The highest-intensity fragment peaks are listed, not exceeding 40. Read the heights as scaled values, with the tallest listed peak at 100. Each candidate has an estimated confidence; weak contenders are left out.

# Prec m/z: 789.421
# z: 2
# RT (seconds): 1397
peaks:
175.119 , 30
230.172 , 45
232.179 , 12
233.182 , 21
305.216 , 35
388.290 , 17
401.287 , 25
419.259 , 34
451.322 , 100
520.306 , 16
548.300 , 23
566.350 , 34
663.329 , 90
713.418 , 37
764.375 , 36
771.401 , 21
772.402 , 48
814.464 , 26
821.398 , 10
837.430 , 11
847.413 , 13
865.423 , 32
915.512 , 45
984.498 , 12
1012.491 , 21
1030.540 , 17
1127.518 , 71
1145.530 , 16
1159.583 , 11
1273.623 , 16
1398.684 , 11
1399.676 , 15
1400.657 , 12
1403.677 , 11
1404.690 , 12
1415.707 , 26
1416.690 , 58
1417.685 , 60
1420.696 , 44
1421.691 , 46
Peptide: [+304.2071]-NEDTTFDK[+304.2071]
Confidence: 0.99
Other contenders: none
Modifications: a TMTpro tag on the N-terminus and a TMTpro tag on K8
Calculated monoisotopic mass: 1576.8230 Da
Explained intensity: 54%
Cleavages seen: 7 of 7
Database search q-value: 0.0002
Protein: RNA helicase aquarius (AQR, O60306)
Species: Homo sapiens
Assignments:
451.322	y1
566.350	y2
713.418	y3
814.464	y4
915.512	y5
1030.540	y6
1159.583	y7
419.259	b1
548.300	b2
663.329	b3
764.375	b4
865.423	b5
1012.491	b6
1127.518	b7
847.413	b5-18
520.306	a2
837.430	a5
984.498	a6
305.216	intact tag

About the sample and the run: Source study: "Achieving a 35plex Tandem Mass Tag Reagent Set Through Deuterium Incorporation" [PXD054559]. The sample was obtained from Homo sapiens. Experimental condition: material: cells. The digesting enzyme was trypsin. The technique used to fragment the peptides was HCD.